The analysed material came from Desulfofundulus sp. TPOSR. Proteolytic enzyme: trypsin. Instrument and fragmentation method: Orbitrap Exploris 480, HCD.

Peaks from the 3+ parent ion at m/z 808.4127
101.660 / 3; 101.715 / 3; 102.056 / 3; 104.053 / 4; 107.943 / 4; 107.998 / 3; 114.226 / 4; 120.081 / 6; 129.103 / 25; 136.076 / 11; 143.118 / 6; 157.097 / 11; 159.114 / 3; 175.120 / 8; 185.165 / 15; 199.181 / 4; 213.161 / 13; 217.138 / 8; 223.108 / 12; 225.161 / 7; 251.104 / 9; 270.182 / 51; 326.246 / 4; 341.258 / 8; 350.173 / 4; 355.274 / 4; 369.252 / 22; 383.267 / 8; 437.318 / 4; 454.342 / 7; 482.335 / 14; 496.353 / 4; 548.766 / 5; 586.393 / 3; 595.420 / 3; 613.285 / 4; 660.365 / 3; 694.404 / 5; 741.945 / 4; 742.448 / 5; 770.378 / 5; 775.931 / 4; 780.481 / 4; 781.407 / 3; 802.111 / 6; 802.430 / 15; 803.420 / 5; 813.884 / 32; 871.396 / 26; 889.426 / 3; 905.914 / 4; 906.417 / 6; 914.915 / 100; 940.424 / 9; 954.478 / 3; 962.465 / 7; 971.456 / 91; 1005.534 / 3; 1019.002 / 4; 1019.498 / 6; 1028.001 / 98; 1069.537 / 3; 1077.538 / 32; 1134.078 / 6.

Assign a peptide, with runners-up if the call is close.
#1 GVLVLLSDSTNVERPGYTMSER (high, 99%)

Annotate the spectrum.
102.056 immonium E; 104.053 immonium M; 129.103 a(2)+; 136.076 immonium Y; 157.097 b(2)+; 175.120 y(1)+; 185.165 int. VL-CO; 213.161 int. VL; 270.182 b(3)+; 326.246 int. LVL; 341.258 a(4)+; 369.252 b(4)+; 454.342 a(5)+; 482.335 b(5)+; 548.766 y(9)++; 595.420 b(6)+; 613.285 y(10)++; 813.884 y(14)++; 871.396 y(15)++; 905.914 y(16)-H2O++; 906.417 y(16)-H2O++ isotope; 914.915 y(16)++; 940.424 y(8)+; 971.456 y(17)++; 1019.002 y(18)-H2O++; 1019.498 y(18)-H2O++ isotope; 1028.001 y(18)++; 1077.538 y(19)++; 1134.078 y(20)++

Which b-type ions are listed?
b2, b3, b4, b5 and b6.